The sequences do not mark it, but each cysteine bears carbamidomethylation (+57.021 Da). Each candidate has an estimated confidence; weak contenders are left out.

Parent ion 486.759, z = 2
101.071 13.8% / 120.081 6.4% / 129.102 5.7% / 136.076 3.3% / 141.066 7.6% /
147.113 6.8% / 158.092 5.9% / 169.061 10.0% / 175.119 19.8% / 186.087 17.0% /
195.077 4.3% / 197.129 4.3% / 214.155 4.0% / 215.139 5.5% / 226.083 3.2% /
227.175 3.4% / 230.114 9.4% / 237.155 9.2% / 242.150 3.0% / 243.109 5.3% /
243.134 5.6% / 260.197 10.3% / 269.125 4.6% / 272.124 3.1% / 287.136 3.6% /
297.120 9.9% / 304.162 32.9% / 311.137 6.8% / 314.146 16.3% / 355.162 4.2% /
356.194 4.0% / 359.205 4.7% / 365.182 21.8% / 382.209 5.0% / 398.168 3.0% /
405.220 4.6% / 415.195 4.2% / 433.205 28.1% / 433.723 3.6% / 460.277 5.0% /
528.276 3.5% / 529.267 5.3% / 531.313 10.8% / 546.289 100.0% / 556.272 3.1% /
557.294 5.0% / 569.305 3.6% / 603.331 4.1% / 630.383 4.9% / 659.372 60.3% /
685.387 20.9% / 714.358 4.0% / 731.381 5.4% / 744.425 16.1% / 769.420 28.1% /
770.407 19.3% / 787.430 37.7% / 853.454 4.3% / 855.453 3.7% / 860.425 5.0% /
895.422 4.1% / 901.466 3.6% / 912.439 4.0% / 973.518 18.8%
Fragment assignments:
y1 175.119
y2 304.162
y3 433.205
y4 546.289
y5 659.372
y6 787.430
b2 186.087
b3 314.146
y2-NH3 287.136
y3-H2O 415.195
y4-H2O 528.276
y4-NH3 529.267
y6-H2O 769.420
y6-NH3 770.407
b2-NH3 169.061
b3-NH3 297.120
a2 158.092
internal-QI-CO 214.155
internal-LE-CO 215.139
internal-IL 227.175
internal-QI 242.150
internal-NQ 243.109
internal-LE 243.134
internal-NQI 356.194
imm(Q) 101.071
Possible peptides:
  ANQILEER - very strong, 99%
Chemical formula: C40H69N13O15
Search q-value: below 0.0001
From protein: Uncharacterized protein (g.19429, A0A1B6FHJ4)
Residues: 13-20

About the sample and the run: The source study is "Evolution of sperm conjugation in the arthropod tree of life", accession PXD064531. Sample conditions: organism: Cuerna striata; material: spermatostyles (pooled from several males); extract: SDS-PAGE gel slice, in-gel tryptic digest; fraction: gel slice 3. Enzymatic digestion was performed using trypsin. MS/MS acquired on Orbitrap Fusion Lumos.